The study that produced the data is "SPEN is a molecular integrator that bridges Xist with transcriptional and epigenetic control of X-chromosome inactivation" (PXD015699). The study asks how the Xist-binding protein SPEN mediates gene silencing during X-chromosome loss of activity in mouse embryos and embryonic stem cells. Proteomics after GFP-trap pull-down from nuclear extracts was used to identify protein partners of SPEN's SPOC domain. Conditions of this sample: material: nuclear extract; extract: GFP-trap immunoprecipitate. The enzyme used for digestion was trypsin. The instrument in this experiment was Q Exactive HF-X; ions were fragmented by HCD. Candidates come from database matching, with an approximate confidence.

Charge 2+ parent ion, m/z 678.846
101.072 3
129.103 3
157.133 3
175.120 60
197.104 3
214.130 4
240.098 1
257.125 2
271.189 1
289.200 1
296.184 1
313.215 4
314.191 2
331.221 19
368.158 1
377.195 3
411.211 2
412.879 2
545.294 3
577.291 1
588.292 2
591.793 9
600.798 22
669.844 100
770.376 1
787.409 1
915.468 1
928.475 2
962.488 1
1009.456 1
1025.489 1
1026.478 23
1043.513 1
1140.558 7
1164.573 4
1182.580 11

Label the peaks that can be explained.
175.12 y1 +R | 331.22 y2 +R | 214.13 b2 +GR | 377.20 b3 +Y | 588.29 b5 +PN | 1026.48 b9 | 1182.58 b10 +R | 591.79 b10(2+) | 314.19 y2-17 | 962.49 y8-18 | 197.10 b2-17 | 1009.46 b9-17 | 1164.57 b10-18 | 669.84 precursor-18(2+)

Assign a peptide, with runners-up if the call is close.
GRYPNHSVDRR
Posterior probability: 0.99
Runners-up: none

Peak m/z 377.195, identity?
Assignment for m/z 377.195: b3, i.e. the first 3 residues (GRY), charge 1+.

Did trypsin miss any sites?
Count: 2. Location: after R2 and R10.